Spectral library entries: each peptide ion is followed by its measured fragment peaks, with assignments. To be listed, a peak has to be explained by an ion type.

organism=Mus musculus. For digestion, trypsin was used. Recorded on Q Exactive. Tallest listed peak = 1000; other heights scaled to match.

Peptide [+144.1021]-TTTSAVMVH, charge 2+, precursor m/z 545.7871
mz 156.0770 h 1000 ann y1
mz 705.3910 h 569 ann b6
mz 110.0710 h 561 ann immonium H
mz 606.3220 h 553 ann b5
mz 588.3120 h 407 ann b5-H2O
mz 145.1080 h 219 ann tag ion
mz 255.1450 h 167 ann y2
mz 535.2850 h 152 ann b4
mz 517.2750 h 120 ann b4-H2O
mz 836.4310 h 106 ann b7
mz 104.0530 h 66 ann immonium M
mz 246.1560 h 66 ann b1
mz 507.2910 h 60 ann a4
mz 578.3260 h 54 ann a5
mz 677.3960 h 54 ann a6
mz 448.2530 h 48 ann b3
mz 237.1350 h 43 ann y2-H2O
mz 430.2410 h 38 ann b3-H2O
mz 218.1620 h 36 ann a1
How sure: 0.99

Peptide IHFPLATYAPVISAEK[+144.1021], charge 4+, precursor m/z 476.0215
mz 291.2150 h 1000 ann y1
mz 120.0810 h 545 ann immonium F
mz 136.0760 h 506 ann immonium Y
mz 578.3280 h 301 ann y4
mz 110.0710 h 281 ann immonium H
mz 398.2190 h 229 ann b3
mz 420.2580 h 197 ann y2
mz 251.1500 h 186 ann b2
mz 169.1340 h 166 ann internal PV-CO
mz 145.1080 h 153 ann tag ion
mz 402.2470 h 148 ann y2-H2O
mz 491.2970 h 134 ann y3
mz 197.1280 h 130 ann internal PV
mz 691.4120 h 96 ann y5
mz 996.5330 h 77 ann b9-H2O
mz 762.4300 h 74 ann b7-H2O
mz 1014.5390 h 58 ann b9
mz 102.0550 h 56 ann immonium E
mz 223.1560 h 53 ann a2
mz 780.4410 h 53 ann b7
How sure: 0.99

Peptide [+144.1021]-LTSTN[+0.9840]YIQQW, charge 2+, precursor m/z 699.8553
mz 662.3480 h 1000 ann b5
mz 825.4110 h 683 ann b6
mz 315.1450 h 620 ann y2-H2O
mz 529.3100 h 486 ann b4-H2O
mz 136.0760 h 473 ann immonium Y
mz 145.1090 h 439 ann tag ion
mz 316.1290 h 409 ann y2-NH3
mz 205.0970 h 311 ann y1
mz 258.1930 h 300 ann b1
mz 159.0920 h 285 ann immonium W
mz 101.0710 h 253 ann immonium Q
mz 547.3190 h 215 ann b4
mz 807.4000 h 211 ann b6-H2O
mz 797.4170 h 198 ann a6
mz 938.5010 h 182 ann b7
mz 428.2610 h 171 ann b3-H2O
mz 644.3350 h 170 ann b5-H2O
mz 230.1980 h 119 ann a1
mz 359.2420 h 109 ann b2
mz 446.2730 h 99 ann b3
mz 443.2040 h 88 ann y3-H2O
How sure: 0.99

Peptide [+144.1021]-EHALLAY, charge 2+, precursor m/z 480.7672
mz 595.3320 h 1000 ann b4
mz 182.0810 h 770 ann y1
mz 411.2110 h 526 ann b2
mz 136.0760 h 460 ann immonium Y
mz 298.1700 h 326 ann b4²⁺
mz 253.1180 h 259 ann y2
mz 567.3370 h 171 ann a4
mz 110.0710 h 115 ann immonium H
mz 454.2530 h 111 ann a3
mz 708.4170 h 105 ann b5
mz 145.1080 h 90 ann tag ion
mz 157.1340 h 81 ann internal AL-CO
mz 185.1280 h 75 ann internal AL
mz 274.1510 h 65 ann b1
mz 322.1880 h 58 ann internal HAL
mz 209.1030 h 56 ann internal HA
mz 354.7100 h 45 ann b5²⁺
mz 246.1570 h 35 ann a1
mz 680.4220 h 24 ann a5
How sure: 0.90